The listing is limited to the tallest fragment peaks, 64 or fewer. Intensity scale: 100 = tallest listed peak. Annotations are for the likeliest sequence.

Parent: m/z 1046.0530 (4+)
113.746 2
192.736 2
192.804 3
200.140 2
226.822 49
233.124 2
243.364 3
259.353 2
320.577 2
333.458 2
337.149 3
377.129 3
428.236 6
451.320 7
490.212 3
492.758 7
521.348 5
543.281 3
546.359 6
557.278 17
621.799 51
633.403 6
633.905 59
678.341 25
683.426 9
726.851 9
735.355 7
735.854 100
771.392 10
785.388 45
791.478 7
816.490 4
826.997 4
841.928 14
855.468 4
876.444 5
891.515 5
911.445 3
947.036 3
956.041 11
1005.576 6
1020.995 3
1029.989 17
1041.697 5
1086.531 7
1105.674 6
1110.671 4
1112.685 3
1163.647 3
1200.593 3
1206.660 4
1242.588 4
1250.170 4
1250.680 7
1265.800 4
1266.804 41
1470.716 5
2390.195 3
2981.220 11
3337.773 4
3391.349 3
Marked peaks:
ion	m/z
int. SSSD	377.129
b6++	428.236
y1	451.320
b7++	492.758
y4++	521.348
b3	546.359
b8++	557.278
b9++	621.799
y6++	633.905
b10++	678.341
b4	683.426
b11-H2O++	726.851
b11++	735.854
b12++	785.388
y9++	791.478
int. PQGTK[TMTpro]	816.490
y10++	826.997
b13++	841.928
b6	855.468
b14-H2O++	876.444
y11++	891.515
y12-H2O++	947.036
y12++	956.041
y13++	1005.576
b17-H2O++	1020.995
b17++	1029.989
y4	1041.697
b18++	1086.531
b20++	1200.593
y17++	1206.660
b9	1242.588
y18++	1250.170
y18++ isotope	1250.680
y6	1266.804
b11	1470.716
Ranking:
1. [TMTpro]-GIAHGDEEEIDVISSSDLVEEASEVPQGTK[TMTpro]K[TMTpro] - high
Calculated mass: 4180.1845 Da
Mass error: -0.4 ppm
Explained intensity: 78%
Bonds covered: 20 of 30
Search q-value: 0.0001
Protein: Type 2 DNA topoisomerase 6 subunit B (top6B, Q6MJB6)
Protein positions: 542-572
Protein's organism: Bdellovibrio bacteriovorus
Observed mass: 4180.183 Da

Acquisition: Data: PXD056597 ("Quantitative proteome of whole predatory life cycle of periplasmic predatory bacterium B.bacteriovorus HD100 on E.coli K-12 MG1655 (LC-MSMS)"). Sample organism: Bdellovibrio bacteriovorus HD100. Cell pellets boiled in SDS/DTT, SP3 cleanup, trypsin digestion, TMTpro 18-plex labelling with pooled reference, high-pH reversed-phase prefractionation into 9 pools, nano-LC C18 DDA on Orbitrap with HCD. Recorded for this sample: strain: HD100 and K-12 MG1655; material: cell pellet; genotype: wild type; medium: Ca/HEPES buffer. The digestion used trypsin. Tandem mass spectra were obtained on Orbitrap Fusion Lumos.